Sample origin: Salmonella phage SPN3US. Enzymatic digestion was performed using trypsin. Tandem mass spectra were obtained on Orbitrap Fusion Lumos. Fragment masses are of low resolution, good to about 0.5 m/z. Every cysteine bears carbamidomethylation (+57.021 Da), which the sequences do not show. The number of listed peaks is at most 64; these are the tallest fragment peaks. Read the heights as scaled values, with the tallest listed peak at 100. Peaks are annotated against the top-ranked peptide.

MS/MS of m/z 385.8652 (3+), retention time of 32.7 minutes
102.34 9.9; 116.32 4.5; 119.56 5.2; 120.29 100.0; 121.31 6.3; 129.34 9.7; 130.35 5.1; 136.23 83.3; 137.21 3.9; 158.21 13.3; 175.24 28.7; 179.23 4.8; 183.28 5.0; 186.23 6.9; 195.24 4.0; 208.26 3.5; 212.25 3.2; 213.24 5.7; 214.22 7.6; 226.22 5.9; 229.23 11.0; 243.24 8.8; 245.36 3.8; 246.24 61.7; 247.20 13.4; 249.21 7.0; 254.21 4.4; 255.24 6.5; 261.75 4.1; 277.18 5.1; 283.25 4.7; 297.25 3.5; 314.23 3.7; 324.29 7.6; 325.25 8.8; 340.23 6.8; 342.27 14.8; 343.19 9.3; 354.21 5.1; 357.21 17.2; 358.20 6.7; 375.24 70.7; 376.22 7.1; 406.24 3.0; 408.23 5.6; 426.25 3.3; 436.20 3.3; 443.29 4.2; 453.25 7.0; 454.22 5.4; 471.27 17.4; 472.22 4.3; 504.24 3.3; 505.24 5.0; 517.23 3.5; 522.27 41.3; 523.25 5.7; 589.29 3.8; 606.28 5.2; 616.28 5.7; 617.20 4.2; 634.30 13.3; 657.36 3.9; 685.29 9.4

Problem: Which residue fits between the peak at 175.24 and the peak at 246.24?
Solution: The difference is 71.00, which corresponds to alanine (A), residue mass 71.04.

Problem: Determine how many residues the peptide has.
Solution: 9 amino acid residues.

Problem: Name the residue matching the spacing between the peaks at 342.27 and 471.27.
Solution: Between the peaks lies a gap of 129.00, matching glutamate (E), for which the residue mass is 129.04.

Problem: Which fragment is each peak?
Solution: F immonium 120.29; Y immonium 136.23; y1-NH3 158.21; y1 175.24; y2-NH3 229.23; b2 243.24; y2 246.24; y4 2+ 261.75; a3 314.23; b3-H2O 324.29; b3-NH3 325.25; b3 342.27; y3-H2O 357.21; y3 375.24; y3 isotope 376.22; b4 471.27; b4 isotope 472.22; y4 522.27; y4 isotope 523.25; b5 634.30; y5 685.29

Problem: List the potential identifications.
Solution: KNVEYFEAR - 0.99

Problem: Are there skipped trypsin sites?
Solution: Number missed: 1, directly after K1.

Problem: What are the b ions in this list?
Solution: b2, b3, b4 and b5.

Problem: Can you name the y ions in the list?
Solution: y1, y2, y3, y4 and y5.

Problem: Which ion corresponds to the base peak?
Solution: What appears at m/z 120.29 is F immonium, namely the immonium ion of phenylalanine.